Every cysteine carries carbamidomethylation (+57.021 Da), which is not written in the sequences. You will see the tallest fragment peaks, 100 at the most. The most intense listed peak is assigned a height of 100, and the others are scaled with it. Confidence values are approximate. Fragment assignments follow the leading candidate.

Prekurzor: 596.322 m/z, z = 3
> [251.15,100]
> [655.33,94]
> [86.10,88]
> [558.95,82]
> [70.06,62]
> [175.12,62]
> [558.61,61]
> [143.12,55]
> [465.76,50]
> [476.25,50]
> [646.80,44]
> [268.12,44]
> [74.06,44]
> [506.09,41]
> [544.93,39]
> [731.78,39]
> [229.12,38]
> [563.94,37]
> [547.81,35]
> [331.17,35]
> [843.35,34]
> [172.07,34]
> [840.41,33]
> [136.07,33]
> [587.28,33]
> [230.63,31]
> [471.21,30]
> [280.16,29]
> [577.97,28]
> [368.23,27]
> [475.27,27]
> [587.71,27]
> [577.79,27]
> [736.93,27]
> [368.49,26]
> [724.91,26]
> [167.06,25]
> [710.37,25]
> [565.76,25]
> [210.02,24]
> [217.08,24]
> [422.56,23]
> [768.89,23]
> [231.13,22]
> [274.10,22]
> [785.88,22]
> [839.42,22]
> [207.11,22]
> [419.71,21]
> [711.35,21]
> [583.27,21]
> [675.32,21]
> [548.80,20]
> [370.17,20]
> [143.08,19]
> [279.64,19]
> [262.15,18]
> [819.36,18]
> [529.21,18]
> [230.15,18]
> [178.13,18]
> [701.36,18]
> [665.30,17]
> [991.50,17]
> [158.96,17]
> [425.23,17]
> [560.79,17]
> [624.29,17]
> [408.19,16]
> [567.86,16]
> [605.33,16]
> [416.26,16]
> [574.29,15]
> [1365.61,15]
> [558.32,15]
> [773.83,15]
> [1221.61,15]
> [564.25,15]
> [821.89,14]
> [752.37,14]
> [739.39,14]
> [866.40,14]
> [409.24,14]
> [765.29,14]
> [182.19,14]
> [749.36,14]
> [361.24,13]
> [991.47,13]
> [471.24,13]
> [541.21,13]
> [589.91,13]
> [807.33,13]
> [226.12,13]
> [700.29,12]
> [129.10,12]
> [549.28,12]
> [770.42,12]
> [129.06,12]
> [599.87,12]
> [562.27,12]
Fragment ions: {"74.06": "y1^2 +K", "710.37": "y6", "839.42": "y7 +E", "655.33": "y12^2", "768.89": "y14^2 +NI", "251.15": "b2 +IH", "425.23": "b8^2", "230.15": "y2-18", "231.13": "y2-17", "605.33": "y5-18", "1221.61": "y11-17", "230.63": "b4-18^2", "465.76": "b9-18^2", "574.29": "b11-17^2", "86.10": "L/I immonium"}
Proposed sequence: IHNIAGDKVESFDLTK
Certainty: favoured

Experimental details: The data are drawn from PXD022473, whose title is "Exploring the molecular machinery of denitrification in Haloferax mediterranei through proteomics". Species of origin: Haloferax mediterranei ATCC 33500. Experimental condition: strain: R-4 (ATCC 33500); material: membrane fraction (detergent micelles); genotype: wild type; treatment: anaerobic with 50 mM nitrate (denitrifying); time: 6 days anaerobic incubation; medium: 20% salt water with 0.5% yeast extract; extract: Triton X-100 solubilised membrane proteins; method: reversed-phase peptide LC, positive ESI QTOF, Auto MS/MS. Proteins were cut into peptides with trypsin. Fragmentation type: CID.